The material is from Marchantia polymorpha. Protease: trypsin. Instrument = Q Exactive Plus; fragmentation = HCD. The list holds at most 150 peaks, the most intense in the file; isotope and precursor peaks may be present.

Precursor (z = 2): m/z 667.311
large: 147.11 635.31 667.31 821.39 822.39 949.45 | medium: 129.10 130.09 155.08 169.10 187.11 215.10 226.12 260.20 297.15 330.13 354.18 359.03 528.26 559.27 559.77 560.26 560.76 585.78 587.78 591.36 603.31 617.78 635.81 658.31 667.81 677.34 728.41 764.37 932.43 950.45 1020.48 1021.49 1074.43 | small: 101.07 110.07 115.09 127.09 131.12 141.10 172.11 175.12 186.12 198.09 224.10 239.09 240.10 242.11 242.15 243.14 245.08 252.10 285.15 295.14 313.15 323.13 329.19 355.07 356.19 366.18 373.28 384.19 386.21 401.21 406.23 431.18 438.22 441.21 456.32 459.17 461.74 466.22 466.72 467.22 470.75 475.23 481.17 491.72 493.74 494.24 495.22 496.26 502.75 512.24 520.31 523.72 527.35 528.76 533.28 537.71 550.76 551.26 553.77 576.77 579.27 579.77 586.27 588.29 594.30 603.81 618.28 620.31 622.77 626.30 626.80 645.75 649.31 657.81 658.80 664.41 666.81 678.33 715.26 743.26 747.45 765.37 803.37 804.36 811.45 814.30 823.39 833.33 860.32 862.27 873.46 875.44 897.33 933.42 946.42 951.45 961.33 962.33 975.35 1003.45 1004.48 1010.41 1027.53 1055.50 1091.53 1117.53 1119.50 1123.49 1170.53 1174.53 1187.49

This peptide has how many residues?
A total of 11 residues.

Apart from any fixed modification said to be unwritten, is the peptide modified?
Yes, report oxidation on M5 and oxidation on M8.

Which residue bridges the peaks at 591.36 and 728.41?
Taking the difference yields 137.05, in agreement with histidine (H), residue mass 137.06.

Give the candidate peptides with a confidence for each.
VDDEM(+15.99)HAM(+15.99)LIK [99%]

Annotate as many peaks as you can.
ion	m/z
imm. H	110.07
y1-H2O	129.10
y1-NH3	130.09
y1	147.11
a2	187.11
b2	215.10
y2	260.20
b3	330.13
y6-NH3++	356.19
y3	373.28
y7-CH4SO++	406.23
a4	431.18
y7++	438.22
y4-CH4SO	456.32
b4	459.17
y8-CH4SO++	470.75
b8++	481.17
y8-H2O++	493.74
y8-NH3++	494.24
y8++	502.75
y4	520.31
y5-CH4SO	527.35
y9-CH4SO++	528.26
y9-CH4SO++ 13C	528.76
b9++	537.71
y9-H2O++	551.26
y9++	560.26
y9++ 13C	560.76
y10-CH4SO++	585.78
y10-CH4SO++ 13C	586.27
y5	591.36
y10++	617.78
y10++ 13C	618.28
p-CH4SO++	635.31
p-CH4SO++ 13C	635.81
p-H2O++	658.31
y6-CH4SO	664.41
p++	667.31
p++ 13C	667.81
a6	715.26
y6	728.41
b6	743.26
y7-CH4SO	811.45
b7	814.30
y7	875.44
b8-CH4SO	897.33
b8	961.33
b8 13C	962.33
y8	1004.48
b9	1074.43
y9	1119.50
b10	1187.49